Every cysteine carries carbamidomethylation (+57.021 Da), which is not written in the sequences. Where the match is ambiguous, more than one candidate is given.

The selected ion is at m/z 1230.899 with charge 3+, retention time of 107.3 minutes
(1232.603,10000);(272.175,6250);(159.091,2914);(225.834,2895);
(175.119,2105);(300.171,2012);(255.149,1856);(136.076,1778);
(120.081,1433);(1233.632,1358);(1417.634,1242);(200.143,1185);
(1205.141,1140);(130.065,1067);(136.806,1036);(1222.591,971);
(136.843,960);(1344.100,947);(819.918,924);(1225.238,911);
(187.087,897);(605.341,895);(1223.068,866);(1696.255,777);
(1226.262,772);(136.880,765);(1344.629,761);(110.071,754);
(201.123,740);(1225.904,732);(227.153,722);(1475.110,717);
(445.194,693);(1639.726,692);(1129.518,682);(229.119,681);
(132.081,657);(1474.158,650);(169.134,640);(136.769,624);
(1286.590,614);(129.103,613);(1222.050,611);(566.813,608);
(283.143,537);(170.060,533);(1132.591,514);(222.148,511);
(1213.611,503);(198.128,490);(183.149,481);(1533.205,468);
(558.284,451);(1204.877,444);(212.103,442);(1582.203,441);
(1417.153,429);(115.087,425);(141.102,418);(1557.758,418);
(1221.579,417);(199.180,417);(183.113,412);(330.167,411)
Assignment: WILDTDIFN(deam)EWMNEEDYEVDENRKPVSFR
Estimated probability: 85%
Molecular formula: C165H236N40O55S; Calculated mass: 3689.6620 Da; Backbone bonds with an ion: 12 of 28; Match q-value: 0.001; Species: Homo sapiens; Order not shown by the fragments: W1-I2, T5-D6, W11-D16, Y17-D20, E21-K24, P25-F28
Fragment ions: [(272.175, "a2"), (159.091, "immonium W"), (175.119, "y1"), (300.171, "b2"), (136.076, "immonium Y"), (120.081, "immonium F"), (1417.634, "y22 2+"), (1344.100, "y21 2+"), (819.918, "y13 2+"), (1225.238, "parent-NH3 3+"), (605.341, "y5"), (1696.255, "y27 2+"), (445.194, "internal LDTD"), (1639.726, "y26 2+"), (1474.158, "y23 2+"), (1286.590, "y20 2+"), (1222.050, "y19 2+"), (566.813, "y9 2+"), (1582.203, "y25 2+"), (330.167, "internal LDT")]

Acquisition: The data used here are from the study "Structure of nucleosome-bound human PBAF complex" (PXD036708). Species of origin: Homo sapiens. Sample conditions: strain: Expi293F; material: purified recombinant PBAF complex bound to acetylated nucleosome; treatment: DSS cross-linking with ADP-BeF3. The digesting enzyme was trypsin. Acquisition details: instrument Q Exactive, fragmentation HCD.